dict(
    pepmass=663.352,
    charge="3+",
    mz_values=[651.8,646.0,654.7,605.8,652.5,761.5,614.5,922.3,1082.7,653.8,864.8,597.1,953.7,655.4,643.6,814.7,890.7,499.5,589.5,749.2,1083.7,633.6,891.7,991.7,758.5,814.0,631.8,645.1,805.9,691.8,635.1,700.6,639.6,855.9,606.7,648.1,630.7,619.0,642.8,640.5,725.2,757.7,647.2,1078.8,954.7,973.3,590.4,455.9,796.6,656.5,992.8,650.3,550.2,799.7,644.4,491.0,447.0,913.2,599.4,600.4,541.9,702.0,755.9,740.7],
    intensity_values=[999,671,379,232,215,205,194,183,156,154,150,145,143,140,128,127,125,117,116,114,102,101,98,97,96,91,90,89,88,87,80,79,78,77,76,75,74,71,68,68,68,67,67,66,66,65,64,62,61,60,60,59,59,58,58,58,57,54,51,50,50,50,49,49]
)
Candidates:
1. IRDVLANQSTETANLTNK - 0.99
Intensity explained: 18%
Protein match: DUF1640 domain-containing protein (SELMODRAFT_68264, D8QYT9)
Species: Selaginella moellendorffii
Order not shown by the fragments: I1-Q8, T12-A13, N17-K18
Annotated peaks: 455.9 = b8++, 499.5 = b9++, 589.5 = y5, 614.5 = b11++, 700.6 = b13++, 757.7 = b14++, 761.5 = y7, 814.0 = b15++, 864.8 = b16++, 890.7 = y8, 991.7 = y9, 992.8 = y9 M+1, 1078.8 = y10

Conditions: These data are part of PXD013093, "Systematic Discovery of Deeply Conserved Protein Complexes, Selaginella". In terms of species, the sample is from Selaginella moellendorffii. Experimental condition: run type: fraction series; material: green tissue; extract: native protein extract, size exclusion chromatography; fraction: SEC fraction 03. Enzyme: trypsin. The measurements were made on Orbitrap Fusion Lumos. Fragment tolerance: 0.5 m/z.